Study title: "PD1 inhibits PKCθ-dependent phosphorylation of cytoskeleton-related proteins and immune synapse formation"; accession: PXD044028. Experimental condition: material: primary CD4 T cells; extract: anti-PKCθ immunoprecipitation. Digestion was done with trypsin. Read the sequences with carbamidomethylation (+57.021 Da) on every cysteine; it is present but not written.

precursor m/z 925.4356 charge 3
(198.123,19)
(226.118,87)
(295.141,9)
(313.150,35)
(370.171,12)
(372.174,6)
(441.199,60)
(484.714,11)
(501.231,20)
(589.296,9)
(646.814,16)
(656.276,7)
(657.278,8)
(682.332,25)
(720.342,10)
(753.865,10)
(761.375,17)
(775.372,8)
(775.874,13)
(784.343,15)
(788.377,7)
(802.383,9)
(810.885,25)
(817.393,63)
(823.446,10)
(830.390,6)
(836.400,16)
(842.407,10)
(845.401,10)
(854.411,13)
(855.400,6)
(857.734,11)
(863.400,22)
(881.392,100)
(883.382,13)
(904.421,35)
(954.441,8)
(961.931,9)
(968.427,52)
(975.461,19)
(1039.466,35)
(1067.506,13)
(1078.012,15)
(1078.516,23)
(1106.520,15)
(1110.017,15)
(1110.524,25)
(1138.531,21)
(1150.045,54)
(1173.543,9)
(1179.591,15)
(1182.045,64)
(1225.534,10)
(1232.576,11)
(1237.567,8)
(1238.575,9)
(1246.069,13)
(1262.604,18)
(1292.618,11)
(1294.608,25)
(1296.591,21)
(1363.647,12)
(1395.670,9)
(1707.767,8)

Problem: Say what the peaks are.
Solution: y6 (656.276); y8 +GA (784.343); y9 +P (881.392); y9++ (441.199); y10 +S (968.427); y10++ (484.714); y11 +A (1039.466); y12 +W (1225.534); y13 +A (1296.591); y17++ (883.382); y21++ (1110.017); y22++ +G (1138.531); y23++ +S (1182.045); y24++ +Q (1246.069); y25++ +P (1294.608); y25+++ (863.400); b15++ (775.372); y8-CH4SO (720.342); y9-CH4SO (817.393); y10-CH4SO (904.421); y11-CH4SO (975.461); y13-CH4SO (1232.576); y21-CH4SO++ (1078.012); y23-CH4SO++ (1150.045); y23-NH3++ (1173.543); y24-NH3++ (1237.567); y25-CH4SO++ (1262.604); b9-NH3 (836.400); internal PGA (226.118); internal PQS-H2O (295.141); internal PQS (313.150); internal PQSG (370.171); b15++ 13C (775.874); y21-CH4SO++ 13C (1078.516); y21++ 13C (1110.524)

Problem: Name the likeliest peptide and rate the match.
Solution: SVPQSGPTVRPQEDAWASPGAYGM(ox)GGR
Assignment confidence: confident